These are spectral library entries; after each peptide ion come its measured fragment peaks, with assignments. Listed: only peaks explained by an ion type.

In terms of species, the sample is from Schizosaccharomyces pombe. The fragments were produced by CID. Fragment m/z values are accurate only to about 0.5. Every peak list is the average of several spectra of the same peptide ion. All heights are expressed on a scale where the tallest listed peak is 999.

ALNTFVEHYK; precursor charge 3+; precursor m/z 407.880
157.10 62 a2
185.10 57 b2
462.50 62 y7(2+)
510.50 286 y8-18(2+)
519.40 999 y8(2+)
576.10 83 y4 or y9(2+)
675.30 21 y5
822.30 30 y6
823.40 10 y6 M+1
Estimated confidence: almost certain